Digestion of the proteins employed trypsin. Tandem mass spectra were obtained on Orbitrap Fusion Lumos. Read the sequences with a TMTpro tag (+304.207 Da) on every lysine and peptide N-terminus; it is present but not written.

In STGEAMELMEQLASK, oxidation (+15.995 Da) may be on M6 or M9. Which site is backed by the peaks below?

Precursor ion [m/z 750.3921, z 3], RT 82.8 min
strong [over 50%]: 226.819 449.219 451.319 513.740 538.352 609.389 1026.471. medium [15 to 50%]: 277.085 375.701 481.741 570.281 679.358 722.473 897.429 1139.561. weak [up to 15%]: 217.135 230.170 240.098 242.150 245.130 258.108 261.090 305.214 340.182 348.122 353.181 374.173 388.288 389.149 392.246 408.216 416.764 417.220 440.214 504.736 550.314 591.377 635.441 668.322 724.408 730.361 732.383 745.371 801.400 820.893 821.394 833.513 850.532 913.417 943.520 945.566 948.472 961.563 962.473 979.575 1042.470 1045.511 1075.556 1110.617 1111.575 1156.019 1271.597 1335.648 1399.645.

Result: site M6, STGEAM[Oxidation]ELMEQLASK. It is M6, and not M9, that fits b6 at 897.429, b7 at 1026.471 and b8 at 1139.561.

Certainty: secure
Peak labels: 451.319 y1 +K, 538.352 y2 +S, 609.389 y3 +A, 722.473 y4 +L, 850.532 y5 +Q, 979.575 y6 +E, 1110.617 y7 +M, 392.246 b1 +S, 550.314 b3 +TG, 679.358 b4 +E, 897.429 b6 +AM[Oxidation], 1026.471 b7 +E, 1139.561 b8 +L, 1399.645 b10 +ME, 591.377 y3-18, 833.513 y5-17, 416.764 y5-18(2+), 961.563 y6-18, 732.383 b5-18, 962.473 b7-64, 1075.556 b8-64, 1335.648 b10-64, 217.135 int(LM-28), 240.098 int(EQ-18), 242.150 int(QL), 245.130 int(LM), 258.108 int(EQ), 261.090 int(ME), 277.085 int(M[Oxidation]E), 348.122 int(EAM[Oxidation]), 374.173 int(ELM), 389.149 int(MEQ), 305.214 whole tag